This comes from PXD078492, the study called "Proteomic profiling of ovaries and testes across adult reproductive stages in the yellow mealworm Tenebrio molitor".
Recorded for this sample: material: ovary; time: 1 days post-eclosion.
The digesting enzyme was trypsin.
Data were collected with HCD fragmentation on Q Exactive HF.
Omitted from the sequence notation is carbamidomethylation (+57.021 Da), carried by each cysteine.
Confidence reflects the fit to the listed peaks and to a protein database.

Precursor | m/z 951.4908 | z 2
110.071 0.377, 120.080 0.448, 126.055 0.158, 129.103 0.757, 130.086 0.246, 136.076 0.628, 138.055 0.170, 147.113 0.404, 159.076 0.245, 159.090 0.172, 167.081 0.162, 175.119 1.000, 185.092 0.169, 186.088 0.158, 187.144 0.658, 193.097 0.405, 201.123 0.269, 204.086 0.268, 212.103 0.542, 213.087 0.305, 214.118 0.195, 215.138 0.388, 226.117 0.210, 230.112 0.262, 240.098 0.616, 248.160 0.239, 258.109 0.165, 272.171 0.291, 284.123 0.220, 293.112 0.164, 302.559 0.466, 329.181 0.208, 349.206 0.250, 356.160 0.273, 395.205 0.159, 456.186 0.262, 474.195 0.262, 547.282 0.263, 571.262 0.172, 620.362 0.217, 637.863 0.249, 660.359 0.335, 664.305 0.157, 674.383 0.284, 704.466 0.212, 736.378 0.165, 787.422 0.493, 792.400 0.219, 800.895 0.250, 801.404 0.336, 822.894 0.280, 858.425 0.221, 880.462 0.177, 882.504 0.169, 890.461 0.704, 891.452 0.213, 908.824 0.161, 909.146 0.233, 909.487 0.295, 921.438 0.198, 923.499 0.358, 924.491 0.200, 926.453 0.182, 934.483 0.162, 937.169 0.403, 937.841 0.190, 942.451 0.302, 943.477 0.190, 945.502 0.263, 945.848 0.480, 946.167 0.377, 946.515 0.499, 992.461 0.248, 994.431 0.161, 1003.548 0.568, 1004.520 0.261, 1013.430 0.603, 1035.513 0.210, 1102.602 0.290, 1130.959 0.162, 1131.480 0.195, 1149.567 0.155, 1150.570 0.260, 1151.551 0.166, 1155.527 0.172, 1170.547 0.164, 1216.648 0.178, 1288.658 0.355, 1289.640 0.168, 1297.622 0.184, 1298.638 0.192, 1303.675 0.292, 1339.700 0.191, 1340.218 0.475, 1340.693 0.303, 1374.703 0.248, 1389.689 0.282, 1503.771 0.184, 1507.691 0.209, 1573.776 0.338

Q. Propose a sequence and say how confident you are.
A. TINPSTGEVITEIQQGSK (confidence 99%)

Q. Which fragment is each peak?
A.
y1-H2O: 129.103
y8: 890.461
a2: 187.144
y9: 1003.548
y15++: 787.422
y1: 147.113
b2: 215.138
y12: 1288.658
y15: 1573.776
y6: 660.359
y10: 1102.602
y5: 547.282
y1-NH3: 130.086
b3: 329.181